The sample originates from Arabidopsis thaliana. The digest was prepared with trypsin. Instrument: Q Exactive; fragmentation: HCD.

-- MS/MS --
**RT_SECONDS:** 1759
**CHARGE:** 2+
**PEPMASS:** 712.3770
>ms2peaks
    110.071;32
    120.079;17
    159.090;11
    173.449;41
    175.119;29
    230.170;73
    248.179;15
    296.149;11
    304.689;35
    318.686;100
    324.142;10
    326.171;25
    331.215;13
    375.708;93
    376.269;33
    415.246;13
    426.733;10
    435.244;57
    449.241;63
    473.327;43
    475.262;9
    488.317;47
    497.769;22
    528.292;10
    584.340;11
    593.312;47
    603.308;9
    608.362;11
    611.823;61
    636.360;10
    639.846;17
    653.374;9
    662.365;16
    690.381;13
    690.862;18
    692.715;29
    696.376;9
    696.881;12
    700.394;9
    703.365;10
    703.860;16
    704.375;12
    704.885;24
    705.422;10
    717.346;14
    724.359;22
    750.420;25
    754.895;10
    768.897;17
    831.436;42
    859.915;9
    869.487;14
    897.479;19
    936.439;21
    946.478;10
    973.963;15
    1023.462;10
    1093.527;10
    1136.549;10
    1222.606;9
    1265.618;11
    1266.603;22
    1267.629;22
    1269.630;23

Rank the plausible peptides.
{"(+229.16)-TFDMPDSLIR": 0.99}

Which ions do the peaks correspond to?
| m/z | ion |
|---|---|
| 175.119 | y1 |
| 488.317 | y4 |
| 700.394 | y6 |
| 831.436 | y7 |
| 946.478 | y8 |
| 1093.527 | y9 |
| 331.215 | b1 |
| 593.312 | b3 |
| 724.359 | b4 |
| 936.439 | b6 |
| 1023.462 | b7 |
| 1136.549 | b8 |
| 703.365 | precursor-H2O 2+ |
| 703.860 | precursor-NH3 2+ |
| 120.079 | Imm-F |
| 230.170 | cleaved tag |